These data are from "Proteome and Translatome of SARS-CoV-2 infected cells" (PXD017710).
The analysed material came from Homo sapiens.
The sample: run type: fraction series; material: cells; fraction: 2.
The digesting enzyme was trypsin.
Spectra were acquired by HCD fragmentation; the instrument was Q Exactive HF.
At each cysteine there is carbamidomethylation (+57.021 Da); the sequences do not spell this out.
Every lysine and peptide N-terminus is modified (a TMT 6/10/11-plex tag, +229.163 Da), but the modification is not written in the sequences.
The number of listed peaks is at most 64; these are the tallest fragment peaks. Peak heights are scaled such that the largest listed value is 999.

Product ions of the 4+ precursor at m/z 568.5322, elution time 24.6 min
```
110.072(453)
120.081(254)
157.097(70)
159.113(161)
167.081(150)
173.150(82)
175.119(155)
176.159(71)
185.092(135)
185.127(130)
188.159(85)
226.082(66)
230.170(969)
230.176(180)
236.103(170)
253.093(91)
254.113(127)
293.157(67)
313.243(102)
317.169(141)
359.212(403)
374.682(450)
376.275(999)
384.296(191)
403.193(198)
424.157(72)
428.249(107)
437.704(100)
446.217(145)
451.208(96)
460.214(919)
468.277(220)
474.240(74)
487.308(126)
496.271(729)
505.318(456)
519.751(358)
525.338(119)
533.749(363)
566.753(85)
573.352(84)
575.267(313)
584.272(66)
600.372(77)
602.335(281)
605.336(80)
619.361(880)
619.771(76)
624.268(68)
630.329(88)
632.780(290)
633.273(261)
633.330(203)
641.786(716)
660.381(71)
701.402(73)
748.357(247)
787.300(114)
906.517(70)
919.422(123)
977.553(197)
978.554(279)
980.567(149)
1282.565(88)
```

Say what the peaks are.
y1 +K 376.275, y2 +E 505.318, y3 +N 619.361, b1 +E 359.212, b2 +H 496.271, b3 +H 633.330, b3++ 317.169, b4 +N[Deamidated] 748.357, b4++ 374.682, b5++ +G 403.193, b6 +N 919.422, b6++ 460.214, b7++ +F 533.749, b8++ +T 584.272, b9 +D 1282.565, b9++ 641.786, y2-H2O 487.308, y3-NH3 602.335, y4-NH3 701.402, b6-H2O++ 451.208, b8-H2O++ 575.267, b9-H2O++ 632.780, b9-NH3++ 633.273, a2 468.277, a3 605.336, int(PS-CO) 157.097, int(PS-H2O) 167.081, int(PS) 185.092, int(HN[Deamidated]) 253.093, int(HN[Deamidated]GN) 424.157, H immonium 110.072, F immonium 120.081, tag ion 230.170

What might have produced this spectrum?
1. EHHN[Deamidated]GNFTDPSSVNEK - very high, 99%

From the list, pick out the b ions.
b1, b2, b3, b4, b5, b6, b7, b8 and b9.

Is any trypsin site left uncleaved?
Zero.

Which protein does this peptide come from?
Vacuole membrane protein 1 (VMP1, Q96GC9), residues 18 to 33.

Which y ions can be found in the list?
y1, y2 and y3.